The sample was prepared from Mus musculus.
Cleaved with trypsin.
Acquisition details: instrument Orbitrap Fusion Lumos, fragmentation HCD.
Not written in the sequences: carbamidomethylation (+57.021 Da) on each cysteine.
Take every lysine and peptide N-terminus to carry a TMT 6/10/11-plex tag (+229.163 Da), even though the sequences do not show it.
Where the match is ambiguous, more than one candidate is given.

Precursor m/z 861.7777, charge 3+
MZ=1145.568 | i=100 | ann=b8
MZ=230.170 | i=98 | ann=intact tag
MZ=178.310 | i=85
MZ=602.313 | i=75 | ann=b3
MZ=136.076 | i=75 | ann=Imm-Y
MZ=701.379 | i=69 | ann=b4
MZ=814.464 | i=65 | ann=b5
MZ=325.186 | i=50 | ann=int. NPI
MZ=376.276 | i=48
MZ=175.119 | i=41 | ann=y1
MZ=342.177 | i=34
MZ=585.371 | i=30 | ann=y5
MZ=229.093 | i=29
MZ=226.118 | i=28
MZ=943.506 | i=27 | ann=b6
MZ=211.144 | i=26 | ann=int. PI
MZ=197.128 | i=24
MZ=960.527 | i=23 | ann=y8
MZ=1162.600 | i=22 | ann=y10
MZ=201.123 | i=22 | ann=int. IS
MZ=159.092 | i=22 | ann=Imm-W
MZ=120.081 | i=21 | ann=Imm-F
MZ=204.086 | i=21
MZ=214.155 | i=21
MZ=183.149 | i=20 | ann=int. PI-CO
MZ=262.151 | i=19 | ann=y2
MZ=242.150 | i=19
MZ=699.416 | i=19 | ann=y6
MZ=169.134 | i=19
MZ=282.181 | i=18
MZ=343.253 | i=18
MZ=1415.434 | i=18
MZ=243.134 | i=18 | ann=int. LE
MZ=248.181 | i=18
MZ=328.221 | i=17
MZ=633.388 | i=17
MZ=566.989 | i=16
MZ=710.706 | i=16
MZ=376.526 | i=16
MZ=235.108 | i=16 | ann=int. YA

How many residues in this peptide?
20 residues long.

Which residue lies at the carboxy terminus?
Arginine (R).

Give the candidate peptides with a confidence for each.
GWEVLESDLYAMNFNPIISR
Match confidence: 99%
Alternatives: none found

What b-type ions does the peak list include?
b3, b4, b5, b6 and b8.

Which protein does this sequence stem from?
NAD(P)H dehydrogenase [quinone] 1 (Nqo1, Q64669), residues 34 to 53.